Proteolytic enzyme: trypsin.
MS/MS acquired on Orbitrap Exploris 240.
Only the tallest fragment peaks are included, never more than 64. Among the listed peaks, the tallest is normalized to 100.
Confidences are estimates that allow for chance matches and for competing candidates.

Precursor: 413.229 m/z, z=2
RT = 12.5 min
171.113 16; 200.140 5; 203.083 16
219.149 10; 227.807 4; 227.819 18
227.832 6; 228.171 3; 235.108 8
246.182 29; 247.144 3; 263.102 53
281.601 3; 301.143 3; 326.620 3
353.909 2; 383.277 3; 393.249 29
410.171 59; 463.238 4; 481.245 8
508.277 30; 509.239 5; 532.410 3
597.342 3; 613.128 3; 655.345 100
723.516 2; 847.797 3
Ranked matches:
#1 GLFDFVK (near certain, 98%)
Modifications: none
Formula: C41H60N8O10
Share of listed intensity explained: 79%
Cleavages seen: 4 of 6
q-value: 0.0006
Residues the ladder does not order: G1-L2, V6-K7
Identified fragments:
y2 246.182
y3 393.249
y4 508.277
y5 655.345
b2 171.113
y2-H2O 228.171
internal FV-CO 219.149
internal FD-CO 235.108
internal FV 247.144
internal FD 263.102
internal FDF 410.171
internal FDFV 509.239